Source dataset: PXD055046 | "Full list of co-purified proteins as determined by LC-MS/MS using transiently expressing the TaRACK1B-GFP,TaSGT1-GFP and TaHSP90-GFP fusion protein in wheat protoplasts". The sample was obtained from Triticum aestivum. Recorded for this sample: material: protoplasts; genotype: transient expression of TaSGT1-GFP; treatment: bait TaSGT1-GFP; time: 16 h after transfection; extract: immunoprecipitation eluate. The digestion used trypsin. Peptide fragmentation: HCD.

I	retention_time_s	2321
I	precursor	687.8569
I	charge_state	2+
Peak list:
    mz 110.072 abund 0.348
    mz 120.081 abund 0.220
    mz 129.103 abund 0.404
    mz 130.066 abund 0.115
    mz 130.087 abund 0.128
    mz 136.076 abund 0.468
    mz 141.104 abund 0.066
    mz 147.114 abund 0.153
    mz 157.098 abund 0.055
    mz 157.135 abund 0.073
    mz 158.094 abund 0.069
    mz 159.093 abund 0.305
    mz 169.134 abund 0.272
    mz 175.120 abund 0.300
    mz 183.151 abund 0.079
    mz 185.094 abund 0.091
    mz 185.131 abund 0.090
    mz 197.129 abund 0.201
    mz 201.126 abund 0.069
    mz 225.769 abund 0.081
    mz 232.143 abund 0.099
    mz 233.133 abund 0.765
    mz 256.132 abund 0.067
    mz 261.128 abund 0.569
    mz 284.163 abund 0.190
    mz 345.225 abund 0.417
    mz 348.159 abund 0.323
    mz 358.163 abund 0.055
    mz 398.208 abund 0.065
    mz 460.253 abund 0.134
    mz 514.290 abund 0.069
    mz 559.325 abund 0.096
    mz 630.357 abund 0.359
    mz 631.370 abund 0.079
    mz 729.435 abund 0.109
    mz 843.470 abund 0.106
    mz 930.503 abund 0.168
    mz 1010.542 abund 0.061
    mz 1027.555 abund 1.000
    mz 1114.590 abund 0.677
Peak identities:
- y1, 175.120
- y2, 232.143
- y3, 345.225
- y4, 460.253
- y5, 559.325
- y6, 630.357
- y7, 729.435
- y8, 843.470
- y9, 930.503
- y10, 1027.555
- y11, 1114.590
- b2, 261.128
- b3, 348.159
- y1-17, 158.094
- b2-64, 197.129
- b3-64, 284.163
- a2, 233.133
- int(SP-28), 157.098
- int(SP), 185.094
- int(IS), 201.126
Sequence: M(+15.99)ISPSNVAVDIGR, probability 99%
Mods: oxidation on M1
Formula: C57H99N17O20S
Monoisotopic mass: 1373.6973 Da
Mass error: +1.4 ppm
Intensity explained: 64%
Cleavages seen: 11 of 12
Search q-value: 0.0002